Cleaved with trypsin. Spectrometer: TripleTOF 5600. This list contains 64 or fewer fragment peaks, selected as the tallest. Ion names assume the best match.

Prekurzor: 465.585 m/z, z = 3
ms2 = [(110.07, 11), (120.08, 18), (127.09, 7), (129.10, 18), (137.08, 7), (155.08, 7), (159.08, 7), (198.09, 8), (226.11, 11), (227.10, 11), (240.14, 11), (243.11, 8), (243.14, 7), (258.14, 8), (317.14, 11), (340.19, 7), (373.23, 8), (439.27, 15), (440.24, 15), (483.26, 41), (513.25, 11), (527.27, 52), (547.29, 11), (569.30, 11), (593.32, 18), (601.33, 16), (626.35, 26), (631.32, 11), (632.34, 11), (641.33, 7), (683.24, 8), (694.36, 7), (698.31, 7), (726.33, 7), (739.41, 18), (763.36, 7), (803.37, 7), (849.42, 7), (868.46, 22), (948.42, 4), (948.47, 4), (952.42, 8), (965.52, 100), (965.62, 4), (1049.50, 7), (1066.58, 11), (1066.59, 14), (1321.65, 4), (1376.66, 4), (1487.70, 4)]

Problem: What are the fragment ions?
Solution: 440.24 [y3], 527.27 [y4], 739.41 [y6], 868.46 [y7], 965.52 [y8], 483.26 [y8 2+], 569.30 [y10 2+], 641.33 [y12 2+], 258.14 [b3], 317.14 [int. GSAT], 340.19 [int. PEL], 110.07 [immonium H]

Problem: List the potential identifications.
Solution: LGSATPELVSHQR 0.99

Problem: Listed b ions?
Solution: b3.

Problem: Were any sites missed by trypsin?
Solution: Count: 0.

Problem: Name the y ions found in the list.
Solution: y3, y4, y6, y7, y8, y10 and y12.

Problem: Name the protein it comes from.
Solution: NSFL1 cofactor p47 (A0A8C1K130), residues 261 to 273 (shared; other genes: 1).